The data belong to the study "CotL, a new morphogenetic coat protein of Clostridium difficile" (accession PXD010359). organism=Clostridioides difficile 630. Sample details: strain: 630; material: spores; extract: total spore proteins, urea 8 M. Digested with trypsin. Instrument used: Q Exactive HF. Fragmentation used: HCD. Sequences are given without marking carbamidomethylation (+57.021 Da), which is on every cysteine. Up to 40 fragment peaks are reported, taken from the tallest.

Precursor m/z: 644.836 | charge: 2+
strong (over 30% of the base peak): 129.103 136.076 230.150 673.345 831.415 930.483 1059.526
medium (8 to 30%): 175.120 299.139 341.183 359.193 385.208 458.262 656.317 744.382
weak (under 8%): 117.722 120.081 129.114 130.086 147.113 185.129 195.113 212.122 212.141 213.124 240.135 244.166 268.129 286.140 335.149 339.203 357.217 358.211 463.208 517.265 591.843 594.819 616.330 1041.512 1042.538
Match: TKEVSAPIQCR
Chance of being right: 0.99
PTMs: only the fixed ones | Formula: C53H93N17O18S | Calculated mass: 1287.6605 Da | Matched intensity: 68% | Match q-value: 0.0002 | Protein match: Oxidoreductase, Fe-S subunit (hydN1, Q180F7) | Protein positions: 50-60 | Protein's organism: Clostridioides difficile
Marked peaks: 129.114: imm R; 175.120: y1; 212.141: b2-H2O; 213.124: b2-NH3; 230.150: b2; 335.149: y2; 339.203: internal PIQ; 341.183: b3-H2O; 357.217: internal KEV; 359.193: b3; 458.262: b4; 463.208: y3; 616.330: b6; 656.317: y5-NH3; 673.345: y5; 744.382: y6; 831.415: y7; 930.483: y8; 1041.512: y9-H2O; 1059.526: y9